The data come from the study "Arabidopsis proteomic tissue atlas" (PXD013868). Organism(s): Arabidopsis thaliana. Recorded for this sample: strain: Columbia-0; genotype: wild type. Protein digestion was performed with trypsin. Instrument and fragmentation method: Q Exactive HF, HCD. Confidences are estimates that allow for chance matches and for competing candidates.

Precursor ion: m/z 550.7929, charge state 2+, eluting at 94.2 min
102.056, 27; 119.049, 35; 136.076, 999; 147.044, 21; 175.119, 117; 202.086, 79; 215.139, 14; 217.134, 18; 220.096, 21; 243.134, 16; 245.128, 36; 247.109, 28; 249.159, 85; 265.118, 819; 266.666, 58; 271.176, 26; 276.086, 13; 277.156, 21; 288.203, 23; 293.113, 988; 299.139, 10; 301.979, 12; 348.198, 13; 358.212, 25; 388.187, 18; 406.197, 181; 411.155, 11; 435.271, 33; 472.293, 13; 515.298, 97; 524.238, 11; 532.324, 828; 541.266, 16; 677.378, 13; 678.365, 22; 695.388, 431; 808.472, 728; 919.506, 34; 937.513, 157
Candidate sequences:
#1 YELYPFLR | 0.80
#2 YELYPFIR | 0.20
Matched peaks (best match): immonium E at 102.056; immonium Y at 136.076; y1 at 175.119; EL-CO internal at 215.139; PF-CO internal at 217.134; EL internal at 243.134; PF internal at 245.128; LY-CO internal at 249.159; a2 at 265.118; y4++ at 266.666; y2-NH3 at 271.176; LY internal at 277.156; y2 at 288.203; b2 at 293.113; y5++ at 348.198; PFL internal at 358.212; b3-H2O at 388.187; b3 at 406.197; y3 at 435.271; y4-NH3 at 515.298; y4 at 532.324; y5-NH3 at 678.365; y5 at 695.388; y6 at 808.472; y7-H2O at 919.506; y7 at 937.513